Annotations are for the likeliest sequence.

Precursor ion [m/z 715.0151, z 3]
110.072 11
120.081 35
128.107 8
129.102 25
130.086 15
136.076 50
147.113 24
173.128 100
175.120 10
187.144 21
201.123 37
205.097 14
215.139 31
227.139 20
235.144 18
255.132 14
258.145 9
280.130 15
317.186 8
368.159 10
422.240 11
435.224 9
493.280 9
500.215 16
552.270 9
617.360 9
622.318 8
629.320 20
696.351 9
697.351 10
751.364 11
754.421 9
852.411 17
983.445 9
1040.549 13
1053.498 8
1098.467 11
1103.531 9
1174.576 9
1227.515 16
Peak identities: {"Imm-F": 120.08, "y1-18": 129.10, "y1": 147.11, "y7": 852.41, "y10": 1227.52, "y1-17": 130.09, "y6": 751.36, "y9": 1098.47, "y3": 422.24, "y2-17": 258.15, "y8": 983.45, "y4": 493.28, "y5": 622.32}
Top hit: LITMEKSIEDMTEEAFQK
Estimated confidence: secure
Modified residues: none
Mass error: +0.5 ppm
Share of listed intensity explained: 29%
Backbone bonds with an ion: 9 of 17
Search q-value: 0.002
From protein: Insulin-degrading enzyme (IDE, P14735)
Residues: 867-884

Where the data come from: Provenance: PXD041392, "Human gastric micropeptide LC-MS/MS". Material from Homo sapiens was analysed. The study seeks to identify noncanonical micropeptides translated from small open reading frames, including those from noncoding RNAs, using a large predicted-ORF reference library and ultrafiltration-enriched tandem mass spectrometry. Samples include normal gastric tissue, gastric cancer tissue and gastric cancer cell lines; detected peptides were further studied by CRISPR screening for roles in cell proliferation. Recorded for this sample: extract: 3-10 kDa ultrafiltration fraction. Enzyme used for proteolysis: trypsin. Measured on Orbitrap Fusion Lumos (HCD).